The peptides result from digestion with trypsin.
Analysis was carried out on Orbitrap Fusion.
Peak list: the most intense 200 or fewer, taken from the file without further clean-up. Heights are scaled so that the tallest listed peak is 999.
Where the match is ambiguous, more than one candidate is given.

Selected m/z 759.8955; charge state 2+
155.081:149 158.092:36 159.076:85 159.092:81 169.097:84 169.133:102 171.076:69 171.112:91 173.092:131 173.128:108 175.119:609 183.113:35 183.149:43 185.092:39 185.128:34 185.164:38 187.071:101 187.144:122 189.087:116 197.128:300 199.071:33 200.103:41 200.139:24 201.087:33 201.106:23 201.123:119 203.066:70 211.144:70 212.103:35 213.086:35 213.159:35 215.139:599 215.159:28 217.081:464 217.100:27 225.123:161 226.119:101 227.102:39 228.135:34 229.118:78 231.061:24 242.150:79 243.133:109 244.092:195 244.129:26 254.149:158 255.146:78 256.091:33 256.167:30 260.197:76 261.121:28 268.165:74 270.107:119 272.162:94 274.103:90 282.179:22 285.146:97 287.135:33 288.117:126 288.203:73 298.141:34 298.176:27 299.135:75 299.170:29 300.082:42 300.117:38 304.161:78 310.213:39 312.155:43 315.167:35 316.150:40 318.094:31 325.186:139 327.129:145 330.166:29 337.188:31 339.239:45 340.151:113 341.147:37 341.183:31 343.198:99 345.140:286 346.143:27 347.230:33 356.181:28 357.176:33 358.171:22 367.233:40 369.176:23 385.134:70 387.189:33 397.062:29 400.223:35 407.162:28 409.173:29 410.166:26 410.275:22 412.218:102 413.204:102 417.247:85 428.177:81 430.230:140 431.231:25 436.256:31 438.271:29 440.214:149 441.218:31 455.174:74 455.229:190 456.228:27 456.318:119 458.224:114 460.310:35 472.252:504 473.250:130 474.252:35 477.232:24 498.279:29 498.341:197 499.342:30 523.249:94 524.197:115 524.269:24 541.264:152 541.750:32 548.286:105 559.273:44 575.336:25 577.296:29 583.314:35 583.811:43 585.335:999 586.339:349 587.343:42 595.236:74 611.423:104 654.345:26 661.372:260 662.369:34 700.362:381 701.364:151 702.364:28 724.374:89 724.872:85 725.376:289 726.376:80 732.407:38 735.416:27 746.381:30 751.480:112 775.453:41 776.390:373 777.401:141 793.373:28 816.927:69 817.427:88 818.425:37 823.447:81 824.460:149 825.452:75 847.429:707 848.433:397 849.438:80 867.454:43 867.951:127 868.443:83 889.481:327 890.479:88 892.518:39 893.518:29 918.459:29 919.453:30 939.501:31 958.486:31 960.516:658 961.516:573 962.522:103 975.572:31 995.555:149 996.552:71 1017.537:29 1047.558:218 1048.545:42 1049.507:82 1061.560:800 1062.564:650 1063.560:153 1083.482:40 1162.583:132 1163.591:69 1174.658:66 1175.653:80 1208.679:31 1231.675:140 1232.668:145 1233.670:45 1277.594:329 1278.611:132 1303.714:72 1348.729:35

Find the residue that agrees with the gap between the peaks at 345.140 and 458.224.
With a residue mass of 113.084, leucine or isoleucine (L/I) matches the gap of 113.084.

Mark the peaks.
mz,ion
585.335,y5
1061.560,y9
847.429,y7
960.516,y8
1062.564,y9 iso1
175.119,y1
215.139,LT internal
961.516,y8 iso1
472.252,y4
217.081,b2
848.433,y7 iso1
700.362,y6
586.339,y5 iso1
197.128,LT-H2O internal
345.140,b4
244.092,DAG internal
455.229,y4-NH3
254.149,GLT-H2O internal
1063.560,y9 iso2
541.264,b6-H2O
701.364,y6 iso1
440.214,b5-H2O
327.129,b4-H2O
1232.668,y11 iso1
1231.675,y11
430.230,a5
173.092,AE-CO internal
288.117,b3
187.144,LT-CO internal
270.107,b3-H2O
201.123,DL-CO internal
189.087,a2
458.224,b5
962.522,y8 iso2
187.071,DA internal
343.198,AGLT internal
272.162,GLT internal
171.112,GL internal
159.076,DA-CO internal
169.097,PA internal
849.438,y7 iso2
242.150,AGL internal
304.161,y2
229.118,DL internal
211.144,LP internal
1233.670,y11 iso2
559.273,b6
183.149,LP-CO internal
587.343,y5 iso2
158.092,y1-NH3
298.141,PAE internal
199.071,b2-H2O
287.135,y2-NH3
201.087,AE internal
357.176,DAGL internal
441.218,b5-H2O iso1
702.364,y6 iso2
456.228,y4-NH3 iso1
346.143,b4 iso1
654.345,b7-H2O
431.231,a5 iso1
477.232,TLFD internal
358.171,y3-NH3
282.179,LPA internal

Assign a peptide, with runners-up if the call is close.
TDAGLTLFDLPAER, probability 0.99
Likely co-fragmented peptide: ELDDSAIDLMLER (2+, m/z 760.36): b2 243.133, y3 417.247, y4 548.286, y5 661.372, y7 889.481, y10 1162.583